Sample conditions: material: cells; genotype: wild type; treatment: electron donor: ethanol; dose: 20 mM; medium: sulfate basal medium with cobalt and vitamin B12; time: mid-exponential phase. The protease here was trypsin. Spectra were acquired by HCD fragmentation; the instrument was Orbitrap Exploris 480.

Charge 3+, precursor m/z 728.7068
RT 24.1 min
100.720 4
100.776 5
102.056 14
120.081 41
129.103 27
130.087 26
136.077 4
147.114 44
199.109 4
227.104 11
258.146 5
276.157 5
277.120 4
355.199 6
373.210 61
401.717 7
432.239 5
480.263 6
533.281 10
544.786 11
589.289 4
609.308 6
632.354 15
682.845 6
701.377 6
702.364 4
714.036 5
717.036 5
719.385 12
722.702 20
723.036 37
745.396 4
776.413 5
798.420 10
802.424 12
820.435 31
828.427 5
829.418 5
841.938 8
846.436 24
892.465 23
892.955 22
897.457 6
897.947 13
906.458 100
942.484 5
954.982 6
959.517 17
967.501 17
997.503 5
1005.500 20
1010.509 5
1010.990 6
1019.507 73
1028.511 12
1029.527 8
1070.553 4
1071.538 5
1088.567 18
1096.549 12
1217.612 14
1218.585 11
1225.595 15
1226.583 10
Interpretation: RFQTVSTFEEITRSEPEK, 0.99
Modified residues: none | Formula: C95H150N26O33 | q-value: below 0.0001 | Order taken from the database: R1-Q3
Ion assignments: 102.056 = immonium E | 120.081 = immonium F | 129.103 = y1-H2O+ | 130.087 = y1-NH3+ | 147.114 = y1+ | 199.109 = internal EP-CO | 227.104 = internal EP | 258.146 = y2-H2O+ | 276.157 = y2+ | 277.120 = internal FE | 355.199 = y3-H2O+ | 373.210 = y3+ | 401.717 = b7-H2O++ | 432.239 = b3+ | 480.263 = y8++ | 533.281 = b4+ | 544.786 = y9++ | 589.289 = y5+ | 609.308 = y10++ | 632.354 = b5+ | 682.845 = y11++ | 701.377 = b6-H2O+ | 702.364 = b6-NH3+ | 719.385 = b6+ | 722.702 = parent-H2O+++ | 723.036 = parent-NH3+++ | 745.396 = y6+ | 798.420 = b13++ | 802.424 = b7-H2O+ | 820.435 = b7+ | 828.427 = y7-H2O+ | 829.418 = y7-NH3+ | 841.938 = b14++ | 846.436 = y7+ | 897.457 = b15-H2O++ | 897.947 = b15-NH3++ | 906.458 = b15++ | 942.484 = y8-NH3+ | 954.982 = b16++ | 959.517 = y8+ | 967.501 = b8+ | 1005.500 = y17-H2O++ | 1010.509 = b17-H2O++ | 1010.990 = b17-NH3++ | 1019.507 = b17++ | 1070.553 = y9-H2O+ | 1071.538 = y9-NH3+ | 1088.567 = y9+ | 1096.549 = b9+ | 1217.612 = y10+ | 1225.595 = b10+